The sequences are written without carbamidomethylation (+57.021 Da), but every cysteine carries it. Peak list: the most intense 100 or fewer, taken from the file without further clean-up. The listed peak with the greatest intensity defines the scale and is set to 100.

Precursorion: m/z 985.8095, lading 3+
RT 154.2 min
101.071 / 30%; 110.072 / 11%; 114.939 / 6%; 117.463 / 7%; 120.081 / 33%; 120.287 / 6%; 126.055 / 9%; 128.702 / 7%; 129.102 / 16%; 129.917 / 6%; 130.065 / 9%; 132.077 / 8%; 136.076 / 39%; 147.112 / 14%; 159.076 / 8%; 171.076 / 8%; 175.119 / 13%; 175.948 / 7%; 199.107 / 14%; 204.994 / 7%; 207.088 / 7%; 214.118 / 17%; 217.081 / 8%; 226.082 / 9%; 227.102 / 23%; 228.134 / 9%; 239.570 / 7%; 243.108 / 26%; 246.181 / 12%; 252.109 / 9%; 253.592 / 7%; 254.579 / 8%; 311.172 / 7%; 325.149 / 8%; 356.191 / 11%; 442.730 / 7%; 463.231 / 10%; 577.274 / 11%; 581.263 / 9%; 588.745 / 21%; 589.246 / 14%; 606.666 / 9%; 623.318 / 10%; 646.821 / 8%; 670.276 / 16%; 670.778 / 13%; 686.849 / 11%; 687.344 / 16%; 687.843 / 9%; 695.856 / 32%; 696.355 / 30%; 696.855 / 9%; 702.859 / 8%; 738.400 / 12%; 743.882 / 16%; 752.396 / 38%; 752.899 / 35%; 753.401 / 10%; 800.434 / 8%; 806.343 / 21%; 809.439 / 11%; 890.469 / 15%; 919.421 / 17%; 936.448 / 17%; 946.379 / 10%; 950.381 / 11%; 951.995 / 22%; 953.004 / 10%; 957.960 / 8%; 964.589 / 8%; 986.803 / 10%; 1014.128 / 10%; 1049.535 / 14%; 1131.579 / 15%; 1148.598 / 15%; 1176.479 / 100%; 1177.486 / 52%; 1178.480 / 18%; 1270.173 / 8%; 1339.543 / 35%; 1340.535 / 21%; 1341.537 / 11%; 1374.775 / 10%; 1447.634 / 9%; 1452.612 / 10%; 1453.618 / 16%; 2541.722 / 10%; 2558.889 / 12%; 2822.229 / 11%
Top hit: QNIDTHNIIVNQLLYPEEDENGCVK - near certain
Mods: only the fixed ones
Molecular formula: C126H199N35O45S
Mass error: -0.4 ppm
Matched intensity: 71%
Measured neutral mass: 2954.407 Da
Residues the ladder does not order: Q1-N2, D4-I8, N11-Q12, P16-E17, E18-E20, G22-C23
Assignments: 1176.479: y10 | 1177.486: y10 M+1 | 136.076: imm. Y | 752.396: b13++ | 752.899: b13++ M+1 | 1339.543: y11 | 695.856: b12++ | 696.355: b12++ M+1 | 101.071: a1 | 243.108: b2 | 227.102: internal PE | 588.745: y10++ | 806.343: b7-NH3 | 1340.535: y11 M+1 | 1178.480: y10 M+2 | 214.118: internal VN | 919.421: b8-NH3 | 936.448: b8 | 687.344: b12-NH3++ | 1453.618: y12 M+1 | 743.882: b13-NH3++ | 129.102: y1-H2O | 670.276: y11++ | 1148.598: b10 | 890.469: b15++ | 1131.579: b10-NH3 | 199.107: internal PE-CO | 147.112: y1 | 589.246: y10++ M+1 | 1049.535: b9 | 670.778: y11++ M+1 | 246.181: y2 | 950.381: y8 | 356.191: b3 | 1341.537: y11 M+2 | 110.072: imm. H | 686.849: b12-H2O++ | 577.274: y5 | 463.231: y4 | 623.318: b11-NH3++ | 1452.612: y12 | 753.401: b13++ M+2 | 252.109: internal HN | 226.082: b2-NH3 | 228.134: internal NI | 696.855: b12++ M+2 | 687.843: b12-NH3++ M+1 | 800.434: b14-NH3++ | 217.081: internal DT

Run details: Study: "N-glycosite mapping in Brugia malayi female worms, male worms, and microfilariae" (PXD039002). Sample from Brugia malayi. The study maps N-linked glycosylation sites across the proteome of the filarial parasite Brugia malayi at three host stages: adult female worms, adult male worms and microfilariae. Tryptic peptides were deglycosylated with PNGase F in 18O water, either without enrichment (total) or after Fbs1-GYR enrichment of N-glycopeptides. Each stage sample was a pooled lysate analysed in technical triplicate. Sample conditions: material: whole worms; time: adult male; treatment: PNGase F deglycosylation in 18O water; extract: total tryptic peptides (no enrichment). enzyme=trypsin. The mass spectrometer was Q Exactive.